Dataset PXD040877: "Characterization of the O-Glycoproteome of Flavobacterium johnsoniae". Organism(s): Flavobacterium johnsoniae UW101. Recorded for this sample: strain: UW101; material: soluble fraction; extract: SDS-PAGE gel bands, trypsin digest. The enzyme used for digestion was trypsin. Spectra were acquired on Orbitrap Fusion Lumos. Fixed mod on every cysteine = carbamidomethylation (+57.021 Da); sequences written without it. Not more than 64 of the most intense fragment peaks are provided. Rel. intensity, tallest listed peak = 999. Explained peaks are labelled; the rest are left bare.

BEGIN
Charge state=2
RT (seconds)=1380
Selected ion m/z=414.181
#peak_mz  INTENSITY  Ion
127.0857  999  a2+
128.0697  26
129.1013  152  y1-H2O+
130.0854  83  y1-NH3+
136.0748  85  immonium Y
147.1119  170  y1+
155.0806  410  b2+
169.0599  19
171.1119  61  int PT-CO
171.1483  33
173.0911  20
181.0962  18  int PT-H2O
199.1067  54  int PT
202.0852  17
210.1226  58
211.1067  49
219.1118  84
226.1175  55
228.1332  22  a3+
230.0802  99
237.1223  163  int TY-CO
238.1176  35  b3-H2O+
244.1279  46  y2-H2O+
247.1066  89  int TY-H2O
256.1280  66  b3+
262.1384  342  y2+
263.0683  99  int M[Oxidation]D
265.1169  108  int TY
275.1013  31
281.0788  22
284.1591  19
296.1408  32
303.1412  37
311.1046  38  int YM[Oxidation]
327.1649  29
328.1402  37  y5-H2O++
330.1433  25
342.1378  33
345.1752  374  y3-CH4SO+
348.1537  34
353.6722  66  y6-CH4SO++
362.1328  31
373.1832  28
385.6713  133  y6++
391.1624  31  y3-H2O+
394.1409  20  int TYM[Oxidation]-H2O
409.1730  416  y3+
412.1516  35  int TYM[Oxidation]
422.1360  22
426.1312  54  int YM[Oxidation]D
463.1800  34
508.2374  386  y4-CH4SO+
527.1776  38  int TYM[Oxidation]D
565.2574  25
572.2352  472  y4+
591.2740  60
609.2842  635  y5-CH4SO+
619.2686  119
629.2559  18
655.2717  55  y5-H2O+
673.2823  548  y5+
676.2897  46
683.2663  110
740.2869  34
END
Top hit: GPTYM[Oxidation]DK
Certainty: secure, 99%
Chemical formula: C35H54N8O13S; Explained intensity: 84%; Protein: Adenylosuccinate synthetase (purA, A5FHR3); Residues: 134-140; Cleavage: one end was not made by the enzyme